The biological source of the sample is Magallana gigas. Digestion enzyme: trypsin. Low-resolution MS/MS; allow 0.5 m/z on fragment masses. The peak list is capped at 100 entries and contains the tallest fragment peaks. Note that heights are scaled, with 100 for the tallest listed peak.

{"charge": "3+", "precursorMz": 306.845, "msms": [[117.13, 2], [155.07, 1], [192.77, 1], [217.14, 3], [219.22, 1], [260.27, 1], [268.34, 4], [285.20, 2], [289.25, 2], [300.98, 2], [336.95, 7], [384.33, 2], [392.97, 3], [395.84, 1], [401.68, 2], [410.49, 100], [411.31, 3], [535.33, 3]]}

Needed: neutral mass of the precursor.
Multiplying (m/z − 1.00728) by 3 gives a neutral mass of 917.513 Da.

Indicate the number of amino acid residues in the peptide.
Peptide length = 7 residues.

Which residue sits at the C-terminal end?
Lysine, i.e. K.

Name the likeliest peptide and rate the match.
VFHFQIK
Assignment confidence: 99%

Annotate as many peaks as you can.
268.34 (y4(2+)) | 336.95 (y5(2+)) | 410.49 (y6(2+)) | 535.33 (y4)

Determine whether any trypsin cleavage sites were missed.
Missed sites: 0.

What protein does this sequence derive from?
Tyrosine-protein kinase (A0A8W8IY10), residues 108 to 114; it is shared, with other genes numbering 1.